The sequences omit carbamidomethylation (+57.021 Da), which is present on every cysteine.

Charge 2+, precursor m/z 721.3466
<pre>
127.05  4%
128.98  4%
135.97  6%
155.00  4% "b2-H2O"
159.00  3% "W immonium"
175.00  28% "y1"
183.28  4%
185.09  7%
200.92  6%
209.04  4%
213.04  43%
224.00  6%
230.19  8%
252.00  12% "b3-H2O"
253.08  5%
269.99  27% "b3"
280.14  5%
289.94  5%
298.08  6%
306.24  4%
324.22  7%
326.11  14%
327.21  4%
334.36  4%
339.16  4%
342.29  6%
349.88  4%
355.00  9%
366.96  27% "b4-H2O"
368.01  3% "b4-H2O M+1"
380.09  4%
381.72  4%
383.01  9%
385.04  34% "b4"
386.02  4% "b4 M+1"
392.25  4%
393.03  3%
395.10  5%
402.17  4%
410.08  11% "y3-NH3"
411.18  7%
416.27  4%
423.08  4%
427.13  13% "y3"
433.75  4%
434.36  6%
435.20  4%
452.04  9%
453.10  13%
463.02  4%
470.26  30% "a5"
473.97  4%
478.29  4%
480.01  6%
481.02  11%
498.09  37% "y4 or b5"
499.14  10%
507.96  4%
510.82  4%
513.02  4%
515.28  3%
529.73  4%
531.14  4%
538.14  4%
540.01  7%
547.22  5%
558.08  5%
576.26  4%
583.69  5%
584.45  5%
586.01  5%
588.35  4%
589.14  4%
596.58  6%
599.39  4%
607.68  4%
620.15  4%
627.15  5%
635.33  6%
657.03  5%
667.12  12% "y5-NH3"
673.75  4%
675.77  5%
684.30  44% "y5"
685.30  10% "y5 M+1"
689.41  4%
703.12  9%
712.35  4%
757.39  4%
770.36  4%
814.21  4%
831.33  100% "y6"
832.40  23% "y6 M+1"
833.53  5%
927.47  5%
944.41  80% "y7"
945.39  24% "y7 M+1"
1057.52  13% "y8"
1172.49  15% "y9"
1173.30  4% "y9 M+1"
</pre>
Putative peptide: DGPDIIFWAHDR (0.99)
Modified residues: none
Chemical formula: C66H92N18O19
Calculated monoisotopic mass: 1440.6786 Da
Precursor error: +0.0 ppm
Backbone bonds with an ion: 7 of 11
Order not fixed by the main ion series: D1-P3, W8-A9, H10-D11

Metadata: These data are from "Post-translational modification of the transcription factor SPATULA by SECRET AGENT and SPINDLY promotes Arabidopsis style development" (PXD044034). Taxon: Arabidopsis thaliana. The protease here was trypsin. For these measurements the instrument was Orbitrap Fusion and fragmentation was done by HCD. Fragment masses are of low resolution, good to about 0.5 m/z.